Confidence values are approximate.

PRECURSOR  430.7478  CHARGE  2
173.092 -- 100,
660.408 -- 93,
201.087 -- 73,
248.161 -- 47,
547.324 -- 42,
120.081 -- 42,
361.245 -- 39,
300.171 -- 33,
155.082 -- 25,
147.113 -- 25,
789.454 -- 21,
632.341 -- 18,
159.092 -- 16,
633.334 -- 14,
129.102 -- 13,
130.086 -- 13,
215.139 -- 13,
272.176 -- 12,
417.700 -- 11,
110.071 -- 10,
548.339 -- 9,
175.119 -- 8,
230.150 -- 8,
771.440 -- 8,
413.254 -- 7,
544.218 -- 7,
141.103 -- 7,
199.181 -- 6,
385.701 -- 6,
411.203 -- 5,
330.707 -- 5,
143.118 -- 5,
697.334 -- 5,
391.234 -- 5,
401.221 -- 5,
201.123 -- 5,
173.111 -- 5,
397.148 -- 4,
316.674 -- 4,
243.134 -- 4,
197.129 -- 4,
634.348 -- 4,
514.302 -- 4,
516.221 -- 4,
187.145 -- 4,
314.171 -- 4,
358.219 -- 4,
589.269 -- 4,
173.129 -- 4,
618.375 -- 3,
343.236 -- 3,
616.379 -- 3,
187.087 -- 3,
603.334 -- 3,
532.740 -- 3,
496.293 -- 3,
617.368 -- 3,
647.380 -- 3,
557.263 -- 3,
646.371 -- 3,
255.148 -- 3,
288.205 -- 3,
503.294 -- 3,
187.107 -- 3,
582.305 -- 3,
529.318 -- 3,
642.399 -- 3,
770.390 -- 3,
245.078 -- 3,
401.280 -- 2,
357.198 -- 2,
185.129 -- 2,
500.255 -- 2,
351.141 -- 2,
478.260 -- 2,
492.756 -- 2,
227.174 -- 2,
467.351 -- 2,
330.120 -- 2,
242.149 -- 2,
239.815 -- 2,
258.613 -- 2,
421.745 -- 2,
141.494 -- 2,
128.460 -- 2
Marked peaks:
ion	m/z
y1-H2O	129.102
y1-NH3	130.086
y1	147.113
immonium W	159.092
a2	173.092
internal LT-CO	187.145
internal LT-H2O	197.129
b2	201.087
internal LT	215.139
y2-H2O	230.150
internal EL	243.134
y2	248.161
internal LW-CO	272.176
internal LW	300.171
b3	314.171
y5++	330.707
y3-H2O	343.236
y3	361.245
internal WLT	401.221
internal LWL	413.254
prec-H2O++	421.745
b4	500.255
internal LWLT	514.302
y4-H2O	529.318
y4	547.324
y5-H2O	642.399
y5	660.408
y6-H2O	771.440
y6	789.454
Putative peptide: AELWLTK, probability 99%
Elemental formula: C41H65N9O11; Calculated mass: 859.4804 Da; Backbone bonds with an ion: 6 of 6; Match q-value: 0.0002

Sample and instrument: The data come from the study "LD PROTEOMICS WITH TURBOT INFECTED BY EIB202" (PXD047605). In terms of species, the sample is from Scophthalmus maximus. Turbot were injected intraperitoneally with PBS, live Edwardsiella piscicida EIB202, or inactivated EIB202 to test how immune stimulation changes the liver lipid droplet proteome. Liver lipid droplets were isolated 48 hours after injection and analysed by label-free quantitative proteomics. Conditions of this sample: material: liver lipid droplets; time: 48 hours post-injection; treatment: PBS injection (control). Proteins were cut into peptides with trypsin. Fragmentation was carried out by HCD, with Q Exactive HF as the instrument.